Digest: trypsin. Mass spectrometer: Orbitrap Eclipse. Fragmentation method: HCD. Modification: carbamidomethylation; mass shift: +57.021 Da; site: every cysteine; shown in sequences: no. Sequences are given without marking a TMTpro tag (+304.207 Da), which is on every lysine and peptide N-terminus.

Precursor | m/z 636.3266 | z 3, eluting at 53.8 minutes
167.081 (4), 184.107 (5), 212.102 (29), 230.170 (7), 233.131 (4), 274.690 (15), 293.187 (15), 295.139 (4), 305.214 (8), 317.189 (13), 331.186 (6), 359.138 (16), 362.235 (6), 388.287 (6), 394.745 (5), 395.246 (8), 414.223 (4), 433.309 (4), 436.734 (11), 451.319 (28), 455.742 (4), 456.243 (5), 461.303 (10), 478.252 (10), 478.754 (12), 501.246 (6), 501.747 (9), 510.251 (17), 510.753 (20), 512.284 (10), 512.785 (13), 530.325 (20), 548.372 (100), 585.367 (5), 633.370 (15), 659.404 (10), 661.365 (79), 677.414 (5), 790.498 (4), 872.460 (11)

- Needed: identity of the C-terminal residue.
  That is lysine (K).

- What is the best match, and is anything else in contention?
  GVS(+79.97)MPNM(+15.99)LEPK
Chance of being right: 0.99

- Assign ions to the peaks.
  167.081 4 ?
184.107 5 int. PN-28
212.102 29 int. PN
230.170 7 ?
233.131 4 ?
274.690 15 y2(2+)
293.187 15 ?
295.139 4 ?
305.214 8 intact tag
317.189 13 ?
331.186 6 ?
359.138 16 int. PNM(+15.99)
362.235 6 b1
388.287 6 ?
394.745 5 ?
395.246 8 ?
414.223 4 ?
433.309 4 a2
436.734 11 ?
451.319 28 y1
455.742 4 ?
456.243 5 ?
461.303 10 b2
478.252 10 ?
478.754 12 ?
501.246 6 ?
501.747 9 ?
510.251 17 ?
510.753 20 ?
512.284 10 ?
512.785 13 ?
530.325 20 b3-98
548.372 100 y2
585.367 5 ?
633.370 15 ?
659.404 10 y3-18
661.365 79 b4-98
677.414 5 y3
790.498 4 y4
872.460 11 b6-98

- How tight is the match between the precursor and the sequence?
  The error is -0.6 ppm, given a calculated m/z of 636.3270.

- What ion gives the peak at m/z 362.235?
  m/z 362.235 is identified as b1, representing the first residue (G), charge 1+.

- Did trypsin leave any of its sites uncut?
  Missed cleavages: none.